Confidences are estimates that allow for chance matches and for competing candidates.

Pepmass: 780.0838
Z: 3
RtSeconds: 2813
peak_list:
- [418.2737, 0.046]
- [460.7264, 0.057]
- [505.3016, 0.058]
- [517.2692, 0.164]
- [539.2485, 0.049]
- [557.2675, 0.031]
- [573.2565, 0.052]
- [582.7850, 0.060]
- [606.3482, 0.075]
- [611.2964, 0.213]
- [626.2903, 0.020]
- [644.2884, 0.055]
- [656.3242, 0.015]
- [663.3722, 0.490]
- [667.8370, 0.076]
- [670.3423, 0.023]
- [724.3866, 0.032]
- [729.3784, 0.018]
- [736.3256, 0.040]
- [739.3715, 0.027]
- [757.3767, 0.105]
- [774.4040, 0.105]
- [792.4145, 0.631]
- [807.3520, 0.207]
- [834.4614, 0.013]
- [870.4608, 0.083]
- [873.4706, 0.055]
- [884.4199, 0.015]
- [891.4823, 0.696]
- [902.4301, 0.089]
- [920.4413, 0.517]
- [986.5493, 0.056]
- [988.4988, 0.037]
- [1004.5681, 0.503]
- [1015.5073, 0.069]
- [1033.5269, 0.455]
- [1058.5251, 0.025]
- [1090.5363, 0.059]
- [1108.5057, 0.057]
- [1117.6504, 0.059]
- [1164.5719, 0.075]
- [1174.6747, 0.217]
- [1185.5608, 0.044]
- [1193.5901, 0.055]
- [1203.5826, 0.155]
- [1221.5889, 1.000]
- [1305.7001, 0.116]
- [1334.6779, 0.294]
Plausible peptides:
* YPSTGTEAILMGILVEGTSTVAK 95%
Mods: none
Formula: C103H172N24O35S
Precursor error: +6.8 ppm
Share of listed intensity explained: 81%
Backbone bonds with an ion: 13 of 22
Neutral mass: 2337.230 Da
Residues whose order the peaks leave open: Y1-E7, T20-K23
Ion assignments: 1221.5889 [b12+]; 891.4823 [y9+]; 792.4145 [y8+]; 920.4413 [b9+]; 1004.5681 [y10+]; 663.3722 [y7+]; 1033.5269 [b10+]; 1334.6779 [b13+]; 1174.6747 [y12+]; 807.3520 [b8+]; 1203.5826 [b12-H2O+]; 774.4040 [precursor-NH3+++]; 902.4301 [b9-H2O+]; 606.3482 [y6+]; 1164.5719 [b11+]; 1015.5073 [b10-H2O+]; 1117.6504 [y11+]; 505.3016 [y5+]; 986.5493 [y10-H2O+]; 873.4706 [y9-H2O+]; 1193.5901 [a12+]; 573.2565 [internal PSTGTE]; 418.2737 [y4+]; 736.3256 [b7+]

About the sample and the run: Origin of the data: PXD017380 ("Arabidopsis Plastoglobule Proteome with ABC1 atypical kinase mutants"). Species: Arabidopsis thaliana. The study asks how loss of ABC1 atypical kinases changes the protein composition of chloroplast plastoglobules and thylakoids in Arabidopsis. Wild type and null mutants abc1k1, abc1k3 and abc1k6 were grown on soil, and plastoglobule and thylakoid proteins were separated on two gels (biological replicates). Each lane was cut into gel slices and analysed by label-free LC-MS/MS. The sample: strain: Col-0; time: 2.5 weeks growth; medium: soil, 16 hour photoperiod. Digest: trypsin. Measurements were performed with Q Exactive as the instrument.